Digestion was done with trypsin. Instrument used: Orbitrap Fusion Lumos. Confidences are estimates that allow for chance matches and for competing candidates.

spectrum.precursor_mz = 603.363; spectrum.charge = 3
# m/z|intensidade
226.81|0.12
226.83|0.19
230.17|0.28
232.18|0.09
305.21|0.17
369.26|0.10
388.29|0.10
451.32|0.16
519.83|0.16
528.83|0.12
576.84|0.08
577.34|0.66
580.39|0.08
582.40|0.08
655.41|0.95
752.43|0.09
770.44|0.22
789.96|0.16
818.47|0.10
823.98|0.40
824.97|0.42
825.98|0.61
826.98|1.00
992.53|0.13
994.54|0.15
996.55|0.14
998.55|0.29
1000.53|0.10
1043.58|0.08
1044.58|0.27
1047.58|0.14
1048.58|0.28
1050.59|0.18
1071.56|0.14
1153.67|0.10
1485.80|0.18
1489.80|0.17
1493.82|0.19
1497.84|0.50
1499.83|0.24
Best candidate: [+304.2071]-K[+304.2071]ATEN[+0.9840]GFK[+304.2071] (firm, 98%)
Calculated mass: 1807.0661 Da; Bond coverage: 5 of 7; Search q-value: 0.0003; Observed mass: 1807.067 Da; Residues whose order the peaks leave open: T3-E4, G6-F7
Ions assigned:
305.21 cleaved tag
369.26 b1^2+
451.32 y1
519.83 b4^2+
577.34 b5^2+
655.41 y3
770.44 y4
1000.53 y6
1071.56 y7
1153.67 b5